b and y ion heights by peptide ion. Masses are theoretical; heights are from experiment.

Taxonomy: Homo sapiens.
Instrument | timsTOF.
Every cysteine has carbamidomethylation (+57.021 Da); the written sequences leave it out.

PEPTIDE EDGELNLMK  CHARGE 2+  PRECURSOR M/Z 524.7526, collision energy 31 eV
ion at 278.153, 35 [y2]
ion at 302.098, 25 [b3]
ion at 391.237, 24 [y3]
ion at 431.141, 25 [b4]
ion at 505.280, 33 [y4]
ion at 618.364, 100 [y5]
ion at 658.268, 23 [b6]
ion at 747.407, 17 [y6]
ion at 771.352, 28 [b7]
ion at 804.428, 55 [y7]
ion at 919.455, 13 [y8]

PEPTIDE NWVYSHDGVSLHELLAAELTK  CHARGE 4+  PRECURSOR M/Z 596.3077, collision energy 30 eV
ion at 361.245, 100 [y3]
ion at 561.324, 25 [y5]
ion at 632.361, 45 [y6]
ion at 745.445, 75 [y7]
ion at 798.436, 92 [y15++]
ion at 866.965, 36 [y16++]
ion at 910.481, 47 [y17++]
ion at 1124.631, 26 [y10]

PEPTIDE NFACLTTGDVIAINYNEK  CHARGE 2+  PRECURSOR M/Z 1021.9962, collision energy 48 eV
ion at 262.119, 48 [b2]
ion at 333.156, 88 [b3]
ion at 493.186, 11 [b4]
ion at 553.262, 42 [y4]
ion at 606.270, 100 [b5]
ion at 667.305, 52 [y5]
ion at 780.389, 47 [y6]
ion at 851.426, 48 [y7]
ion at 865.387, 22 [b8]
ion at 964.510, 53 [y8]
ion at 980.414, 27 [b9]
ion at 1063.578, 28 [y9]
ion at 1079.483, 32 [b10]
ion at 1235.627, 34 [y11]
ion at 1263.604, 82 [b12]
ion at 1437.722, 60 [y13]

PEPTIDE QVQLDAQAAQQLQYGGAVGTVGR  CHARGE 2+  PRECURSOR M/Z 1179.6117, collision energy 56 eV
ion at 356.193, 68 [b3]
ion at 432.257, 77 [y4]
ion at 469.277, 50 [b4]
ion at 489.278, 53 [y5]
ion at 588.346, 46 [y6]
ion at 655.341, 80 [b6]
ion at 659.383, 40 [y7]
ion at 716.405, 25 [y8]
ion at 773.426, 63 [y9]
ion at 783.400, 62 [b7]
ion at 854.437, 83 [b8]
ion at 925.474, 62 [b9]
ion at 936.490, 100 [y10]
ion at 1053.532, 45 [b10]
ion at 1064.548, 57 [y11]
ion at 1181.591, 54 [b11]
ion at 1433.750, 38 [y14]
ion at 1504.787, 9 [y15]

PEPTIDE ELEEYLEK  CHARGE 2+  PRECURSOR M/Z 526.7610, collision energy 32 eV
ion at 276.155, 61 [y2]
ion at 389.239, 50 [y3]
ion at 501.219, 37 [b4]
ion at 552.303, 55 [y4]
ion at 681.345, 68 [y5]
ion at 810.388, 100 [y6]
ion at 923.472, 32 [y7]

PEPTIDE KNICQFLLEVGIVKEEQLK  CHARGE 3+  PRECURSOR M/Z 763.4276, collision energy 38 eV
ion at 260.197, 26 [y2]
ion at 356.229, 36 [b3]
ion at 388.255, 14 [y3]
ion at 437.256, 43 [y7++]
ion at 493.798, 36 [y8++]
ion at 509.281, 43 [b8++]
ion at 516.260, 21 [b4]
ion at 517.298, 20 [y4]
ion at 522.308, 100 [y9++]
ion at 571.843, 63 [y10++]
ion at 573.802, 36 [b9++]
ion at 623.337, 30 [b10++]
ion at 636.364, 39 [y11++]
ion at 644.318, 71 [b5]
ion at 646.341, 51 [y5]
ion at 651.847, 33 [b11++]
ion at 692.906, 48 [y12++]
ion at 749.448, 36 [y13++]
ion at 774.436, 35 [y6]
ion at 791.387, 40 [b6]
ion at 821.971, 37 [b14++]
ion at 873.504, 85 [y7]
ion at 904.471, 32 [b7]
ion at 951.014, 33 [b16++]
ion at 967.027, 42 [y16++]
ion at 986.588, 24 [y8]
ion at 1015.043, 19 [b17++]
ion at 1017.555, 24 [b8]
ion at 1043.609, 35 [y9]
ion at 1080.590, 31 [y18++]
ion at 1142.678, 42 [y10]
ion at 1146.598, 32 [b9]
ion at 1271.721, 56 [y11]
ion at 1302.688, 19 [b11]

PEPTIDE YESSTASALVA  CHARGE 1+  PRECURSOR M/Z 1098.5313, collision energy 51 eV
ion at 380.145, 54 [b3]
ion at 531.314, 36 [y6]
ion at 568.225, 90 [b5]
ion at 639.262, 35 [b6]
ion at 726.294, 62 [b7]
ion at 797.331, 41 [b8]
ion at 806.425, 28 [y9]
ion at 910.415, 100 [b9]
ion at 1009.484, 48 [b10]

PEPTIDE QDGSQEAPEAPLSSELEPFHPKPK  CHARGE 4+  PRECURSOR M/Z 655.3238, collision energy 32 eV
ion at 244.166, 60 [y2]
ion at 388.146, 69 [b4]
ion at 425.750, 100 [y7++]
ion at 469.313, 46 [y4]
ion at 516.205, 40 [b5]
ion at 606.372, 28 [y5]
ion at 611.335, 40 [y10++]
ion at 645.247, 72 [b6]
ion at 654.851, 39 [y11++]
ion at 698.367, 52 [y12++]
ion at 716.285, 30 [b7]
ion at 803.435, 31 [y14++]
ion at 813.337, 48 [b8]
ion at 838.954, 68 [y15++]
ion at 850.493, 35 [y7]
ion at 903.475, 46 [y16++]
ion at 942.380, 20 [b9]
ion at 952.002, 59 [y17++]
ion at 979.536, 32 [y8]
ion at 1013.417, 44 [b10]
ion at 1092.620, 18 [y9]
ion at 1395.727, 32 [y12]

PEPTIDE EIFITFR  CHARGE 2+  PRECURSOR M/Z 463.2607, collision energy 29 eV
ion at 243.134, 16 [b2]
ion at 322.187, 23 [y2]
ion at 423.235, 100 [y3]
ion at 536.319, 63 [y4]
ion at 683.388, 47 [y5]
ion at 796.472, 24 [y6]

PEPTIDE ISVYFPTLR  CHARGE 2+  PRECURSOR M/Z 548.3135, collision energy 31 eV
ion at 300.192, 18 [b3]
ion at 389.251, 43 [y3]
ion at 463.255, 60 [b4]
ion at 486.303, 100 [y4]
ion at 633.372, 92 [y5]
ion at 796.435, 60 [y6]
ion at 895.504, 38 [y7]
ion at 982.536, 55 [y8]